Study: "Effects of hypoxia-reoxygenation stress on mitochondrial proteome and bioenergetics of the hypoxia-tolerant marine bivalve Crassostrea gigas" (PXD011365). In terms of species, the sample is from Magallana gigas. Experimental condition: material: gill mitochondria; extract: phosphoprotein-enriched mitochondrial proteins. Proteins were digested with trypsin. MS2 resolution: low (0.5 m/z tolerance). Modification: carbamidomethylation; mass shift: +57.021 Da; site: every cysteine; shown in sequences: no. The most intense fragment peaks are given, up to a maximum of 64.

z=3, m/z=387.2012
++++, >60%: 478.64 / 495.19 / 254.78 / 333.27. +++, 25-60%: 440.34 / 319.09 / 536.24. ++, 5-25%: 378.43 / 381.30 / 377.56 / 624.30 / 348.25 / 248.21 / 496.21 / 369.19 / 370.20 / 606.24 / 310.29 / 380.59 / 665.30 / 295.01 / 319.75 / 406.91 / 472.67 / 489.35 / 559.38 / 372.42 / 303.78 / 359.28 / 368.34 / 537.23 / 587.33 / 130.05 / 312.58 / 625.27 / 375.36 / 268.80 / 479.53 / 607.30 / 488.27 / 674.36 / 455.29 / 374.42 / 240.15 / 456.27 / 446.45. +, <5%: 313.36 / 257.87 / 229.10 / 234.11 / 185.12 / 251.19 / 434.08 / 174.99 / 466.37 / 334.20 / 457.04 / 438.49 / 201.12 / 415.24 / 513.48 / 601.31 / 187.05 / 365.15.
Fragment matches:
130.05: y1-NH3
234.11: y2
248.21: y4++
251.19: b2
303.78: y5-H2O++
312.58: y5++
333.27: b5++
348.25: y3
381.30: p-H2O+++
406.91: b6++
495.19: y4
496.21: y4 M+1
536.24: b4
537.23: b4 M+1
606.24: y5-H2O
607.30: y5-H2O M+1
624.30: y5
625.27: y5 M+1
665.30: b5
Sequences that fit: {"LHWVEFNSK": "99%"}
Intensity explained: 41% | Precursor neutral mass: 1158.582 Da